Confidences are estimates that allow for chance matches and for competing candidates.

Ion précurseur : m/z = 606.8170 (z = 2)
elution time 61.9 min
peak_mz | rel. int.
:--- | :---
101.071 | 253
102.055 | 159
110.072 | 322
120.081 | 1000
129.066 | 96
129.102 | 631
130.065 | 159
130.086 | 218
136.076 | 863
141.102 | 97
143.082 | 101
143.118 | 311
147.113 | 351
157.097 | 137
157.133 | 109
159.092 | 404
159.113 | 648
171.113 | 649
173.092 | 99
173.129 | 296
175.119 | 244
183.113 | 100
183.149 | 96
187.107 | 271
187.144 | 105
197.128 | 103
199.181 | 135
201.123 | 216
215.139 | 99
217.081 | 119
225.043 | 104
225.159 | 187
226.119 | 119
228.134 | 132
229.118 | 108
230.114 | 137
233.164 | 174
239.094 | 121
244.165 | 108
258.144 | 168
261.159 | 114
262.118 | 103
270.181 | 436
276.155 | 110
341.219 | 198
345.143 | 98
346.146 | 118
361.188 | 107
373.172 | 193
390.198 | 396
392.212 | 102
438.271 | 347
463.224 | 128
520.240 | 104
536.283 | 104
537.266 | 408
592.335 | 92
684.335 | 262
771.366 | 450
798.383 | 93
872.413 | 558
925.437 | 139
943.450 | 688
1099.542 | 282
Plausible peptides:
1. LGVATSFFNEK (prob. 0.99)
Modifications: none; Error: +0.7 ppm; Bonds covered: 10 of 10; Precursor neutral mass: 1211.619 Da; Specificity: one end was not made by the enzyme; Order taken from the database: none
Fragment matches: 102.055 [immonium E] | 120.081 [immonium F] | 129.102 [y1-18] | 130.086 [y1-17] | 143.118 [a2] | 147.113 [y1] | 157.097 [int GV] | 171.113 [b2] | 173.092 [int AT] | 228.134 [int GVA] | 258.144 [y2-18] | 262.118 [int FN] | 270.181 [b3] | 276.155 [y2] | 341.219 [b4] | 373.172 [y3-17] | 390.198 [y3] | 463.224 [y8-18(2+)] | 520.240 [y4-17] | 537.266 [y4] | 684.335 [y5] | 771.366 [y6] | 872.413 [y7] | 925.437 [y8-18] | 943.450 [y8] | 1099.542 [y10]

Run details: The sample material stems from Drosophila melanogaster. Proteolysis: trypsin. Which instrument and fragmentation? Q Exactive and HCD.